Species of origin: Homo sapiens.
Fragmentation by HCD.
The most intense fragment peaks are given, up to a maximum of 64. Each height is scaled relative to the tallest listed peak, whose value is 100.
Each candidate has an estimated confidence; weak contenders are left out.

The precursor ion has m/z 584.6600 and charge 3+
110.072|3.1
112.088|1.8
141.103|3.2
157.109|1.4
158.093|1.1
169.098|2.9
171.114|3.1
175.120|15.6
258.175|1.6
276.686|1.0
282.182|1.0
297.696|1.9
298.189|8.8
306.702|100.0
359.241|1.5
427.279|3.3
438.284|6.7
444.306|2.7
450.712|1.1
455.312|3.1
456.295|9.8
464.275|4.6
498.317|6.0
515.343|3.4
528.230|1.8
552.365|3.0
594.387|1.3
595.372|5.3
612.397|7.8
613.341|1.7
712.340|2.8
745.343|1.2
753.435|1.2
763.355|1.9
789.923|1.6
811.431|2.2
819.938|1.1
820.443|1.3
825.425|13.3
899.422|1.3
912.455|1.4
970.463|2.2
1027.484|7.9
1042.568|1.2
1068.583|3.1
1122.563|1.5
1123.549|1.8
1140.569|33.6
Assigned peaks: 112.088 is Imm-R-NH3, 141.103 is internal PA-CO, 157.109 is y1-H2O, 158.093 is y1-NH3, 169.098 is internal PA, 171.114 is b2, 175.120 is y1, 258.175 is y4^2+, 282.182 is internal PAL, 298.189 is y5-NH3^2+, 306.702 is y5^2+, 427.279 is y3-NH3, 438.284 is internal PALR, 444.306 is y3, 464.275 is y8^2+, 498.317 is y4-NH3, 515.343 is y4, 528.230 is internal PDSLD, 595.372 is y5-NH3, 612.397 is y5, 613.341 is b6, 811.431 is y15-NH3^2+, 819.938 is y15^2+, 820.443 is y15^2+ 13C, 825.425 is b8, 912.455 is b9, 1042.568 is y9, 1122.563 is b11-H2O, 1123.549 is b11-NH3, 1140.569 is b11
Shortlist:
  IGATNRPDSLDPALRR (confidence 0.99)
Modified residues: none; Molecular formula: C73H126N26O24; Cleavages seen: 10 of 15; Protein: Nuclear valosin-containing protein-like (NVL, O15381); Protein positions: 407-422; Order not shown by the fragments: A3-R6, L10-D11, L14-R15